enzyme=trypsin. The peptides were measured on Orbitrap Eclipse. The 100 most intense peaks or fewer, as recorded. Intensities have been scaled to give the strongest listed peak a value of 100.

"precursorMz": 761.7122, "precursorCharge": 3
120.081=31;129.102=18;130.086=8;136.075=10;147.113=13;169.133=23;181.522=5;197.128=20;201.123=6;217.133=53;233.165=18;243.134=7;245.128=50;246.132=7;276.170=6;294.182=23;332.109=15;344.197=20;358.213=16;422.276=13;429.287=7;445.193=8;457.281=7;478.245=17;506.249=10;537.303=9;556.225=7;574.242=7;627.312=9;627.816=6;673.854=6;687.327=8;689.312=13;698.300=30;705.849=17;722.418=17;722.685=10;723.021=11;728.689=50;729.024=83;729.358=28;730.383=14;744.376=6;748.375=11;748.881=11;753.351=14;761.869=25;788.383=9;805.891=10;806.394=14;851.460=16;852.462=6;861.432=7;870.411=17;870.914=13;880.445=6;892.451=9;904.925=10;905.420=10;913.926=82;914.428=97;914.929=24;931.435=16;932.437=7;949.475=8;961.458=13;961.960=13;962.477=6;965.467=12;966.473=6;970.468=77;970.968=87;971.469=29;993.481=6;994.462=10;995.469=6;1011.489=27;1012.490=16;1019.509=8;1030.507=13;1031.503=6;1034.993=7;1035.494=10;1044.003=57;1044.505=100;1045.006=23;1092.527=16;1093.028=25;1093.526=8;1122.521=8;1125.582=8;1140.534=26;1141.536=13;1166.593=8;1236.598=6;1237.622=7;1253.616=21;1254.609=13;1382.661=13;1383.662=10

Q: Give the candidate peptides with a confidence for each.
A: VPFISEDLELEC[Carbamidomethyl]EGKDKFK
Est. probability: 0.99

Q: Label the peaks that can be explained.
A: 120.08 [immonium F], 129.10 [y_1-H2O], 130.09 [y_1-NH3], 147.11 [y_1], 169.13 [a_2], 197.13 [b_2], 201.12 [internal-IS], 217.13 [internal-PF-CO], 243.13 [internal-LE], 245.13 [internal-PF], 246.13 [internal-PF M+1], 276.17 [y_2-H2O], 294.18 [y_2], 332.11 [internal-SED], 344.20 [b_3], 358.21 [internal-PFI], 422.28 [y_3], 429.29 [a_4], 445.19 [internal-ISED], 457.28 [b_4], 506.25 [y_8++], 537.30 [y_4], 627.31 [y_10++], 627.82 [y_10++ M+1], 689.31 [internal-PFISED], 722.42 [y_6], 728.69 [y_18+++], 729.02 [y_18+++ M+1], 729.36 [y_18+++ M+2], 748.38 [y_12++], 748.88 [y_12++ M+1], 788.38 [b_7], 805.89 [y_13++], 806.39 [y_13++ M+1], 851.46 [y_7], 852.46 [y_7 M+1], 870.41 [y_14++], 870.91 [y_14++ M+1], 904.93 [y_15-H2O++], 905.42 [y_15-H2O++ M+1], 913.93 [y_15++], 914.43 [y_15++ M+1], 914.93 [y_15++ M+2], 931.44 [b_16++], 961.46 [y_16-H2O++], 961.96 [y_16-H2O++ M+1], 970.47 [y_16++], 970.97 [y_16++ M+1], 971.47 [y_16++ M+2], 993.48 [y_8-H2O], 994.46 [y_8-NH3], 995.47 [y_8-NH3 M+1], 1011.49 [y_8], 1012.49 [y_8 M+1], 1030.51 [b_9], 1031.50 [b_9 M+1], 1034.99 [y_17-H2O++], 1035.49 [y_17-NH3++], 1044.00 [y_17++], 1044.51 [y_17++ M+1], 1045.01 [y_17++ M+2], 1092.53 [y_18++], 1093.03 [y_18++ M+1], 1093.53 [y_18++ M+2], 1122.52 [y_9-H2O], 1125.58 [b_10-H2O], 1140.53 [y_9], 1141.54 [y_9 M+1], 1236.60 [y_10-NH3], 1253.62 [y_10], 1254.61 [y_10 M+1], 1382.66 [y_11], 1383.66 [y_11 M+1]